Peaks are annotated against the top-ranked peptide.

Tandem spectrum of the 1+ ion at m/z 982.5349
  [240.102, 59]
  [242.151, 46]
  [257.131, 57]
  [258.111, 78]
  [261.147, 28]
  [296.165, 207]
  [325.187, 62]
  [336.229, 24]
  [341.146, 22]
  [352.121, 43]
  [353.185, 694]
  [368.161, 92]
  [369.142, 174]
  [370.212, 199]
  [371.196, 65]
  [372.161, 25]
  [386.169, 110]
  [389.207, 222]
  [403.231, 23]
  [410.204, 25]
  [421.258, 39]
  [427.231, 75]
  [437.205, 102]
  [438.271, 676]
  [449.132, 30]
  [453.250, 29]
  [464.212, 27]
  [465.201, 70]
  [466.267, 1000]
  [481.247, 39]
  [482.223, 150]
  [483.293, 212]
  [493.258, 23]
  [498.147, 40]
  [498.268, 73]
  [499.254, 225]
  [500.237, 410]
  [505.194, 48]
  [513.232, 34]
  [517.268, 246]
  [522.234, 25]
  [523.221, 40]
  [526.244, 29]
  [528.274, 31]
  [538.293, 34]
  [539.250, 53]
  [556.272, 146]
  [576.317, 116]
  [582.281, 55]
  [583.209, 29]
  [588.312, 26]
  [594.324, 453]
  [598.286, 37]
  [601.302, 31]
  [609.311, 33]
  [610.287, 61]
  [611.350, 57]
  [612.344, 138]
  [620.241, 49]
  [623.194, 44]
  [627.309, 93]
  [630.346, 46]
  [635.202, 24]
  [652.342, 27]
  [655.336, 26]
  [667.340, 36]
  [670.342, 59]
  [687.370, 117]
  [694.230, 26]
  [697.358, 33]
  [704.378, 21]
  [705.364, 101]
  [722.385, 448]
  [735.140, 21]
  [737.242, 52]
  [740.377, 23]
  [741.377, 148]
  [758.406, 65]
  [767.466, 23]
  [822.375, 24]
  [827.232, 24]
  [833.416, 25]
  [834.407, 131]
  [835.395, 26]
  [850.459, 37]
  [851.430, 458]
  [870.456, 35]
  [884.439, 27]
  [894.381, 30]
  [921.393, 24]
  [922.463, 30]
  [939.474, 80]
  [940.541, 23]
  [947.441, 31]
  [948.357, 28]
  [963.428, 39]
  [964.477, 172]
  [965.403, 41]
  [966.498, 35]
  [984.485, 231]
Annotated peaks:
- 261.147: y2 +EL
- 389.207: y3 +Q
- 517.268: y4 +Q
- 630.346: y5 +L
- 687.370: y6 +G
- 758.406: y7 +A
- 296.165: b3 +(pyro)-QLA
- 353.185: b4 +G
- 466.267: b5 +L
- 594.324: b6 +Q
- 722.385: b7 +Q
- 851.430: b8 +E
- 371.196: y3-H2O
- 499.254: y4-H2O
- 500.237: y4-NH3
- 612.344: y5-H2O
- 670.342: y6-NH3
- 741.377: y7-NH3
- 576.317: b6-H2O
- 704.378: b7-H2O
- 705.364: b7-NH3
- 833.416: b8-H2O
- 834.407: b8-NH3
- 325.187: a4
- 438.271: a5
- 240.102: internal QE-H2O
- 242.151: internal LQ
- 258.111: internal QE
- 368.161: internal QQE-H2O
- 370.212: internal LQQ
- 386.169: internal QQE
- 427.231: internal GLQQ
Likeliest peptide: (pyro)-QLAGLQQEL, 0.99
Modifications: cyclisation to pyroglutamate on the N-terminus | Elemental formula: C43H71N11O15 | Calculated monoisotopic mass: 981.5131 Da | Intensity explained: 67% | Backbone bonds with an ion: 7 of 8 | Taxon: Homo sapiens | Precursor neutral mass: 981.528 Da | Order taken from the database: Q1-L2

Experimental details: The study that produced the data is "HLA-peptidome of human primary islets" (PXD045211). This sample is of Homo sapiens origin. Recorded for this sample: material: pancreatic islets; clinical group: non-diabetic donor; treatment: none (untreated); extract: HLA class I-bound peptides (W6/32 immunoprecipitation). Protease: none. Data acquired on timsTOF SCP.